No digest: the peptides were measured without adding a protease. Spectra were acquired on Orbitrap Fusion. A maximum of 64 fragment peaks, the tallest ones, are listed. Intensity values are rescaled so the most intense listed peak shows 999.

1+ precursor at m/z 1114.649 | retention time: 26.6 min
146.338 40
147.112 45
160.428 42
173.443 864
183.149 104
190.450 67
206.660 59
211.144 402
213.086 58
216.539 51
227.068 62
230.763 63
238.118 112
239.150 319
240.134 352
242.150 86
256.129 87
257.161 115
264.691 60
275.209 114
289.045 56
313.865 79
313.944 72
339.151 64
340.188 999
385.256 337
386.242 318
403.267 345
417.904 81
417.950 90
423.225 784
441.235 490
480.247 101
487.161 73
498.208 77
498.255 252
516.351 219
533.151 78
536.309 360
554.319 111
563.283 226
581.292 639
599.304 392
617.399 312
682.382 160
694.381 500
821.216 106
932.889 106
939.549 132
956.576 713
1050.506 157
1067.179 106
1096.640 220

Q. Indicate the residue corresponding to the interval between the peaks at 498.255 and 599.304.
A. Gap of 101.049 observed, consistent with residue mass 101.048 for threonine (T).

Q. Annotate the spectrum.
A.
147.112 → y1 +K
275.209 → y2 +K
403.267 → y3 +Q
516.351 → y4 +I
617.399 → y5 +T
956.576 → y8 +PLE
256.129 → b3 +GTP
498.255 → b5 +LE
599.304 → b6 +T
385.256 → y3-H2O
939.549 → y8-NH3
480.247 → b5-H2O
581.292 → b6-H2O
694.381 → b7-H2O
1096.640 → precursor-H2O
340.188 → internal-PLE
441.235 → internal-TPLE
554.319 → internal-PLETI
682.382 → internal-PLETIQ

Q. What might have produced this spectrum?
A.
1. GTPLETIQKK [near certain]

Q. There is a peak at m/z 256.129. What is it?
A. That peak, m/z 256.129, is b3: the first 3 residues (GTP), charge 1+.

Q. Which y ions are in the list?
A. y1, y2, y3, y4, y5 and y8.

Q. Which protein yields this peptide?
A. NADH dehydrogenase [ubiquinone] 1 beta subcomplex subunit 3 (NDUFB3, O43676), residues 26 to 35.

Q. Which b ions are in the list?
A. b3, b5 and b6.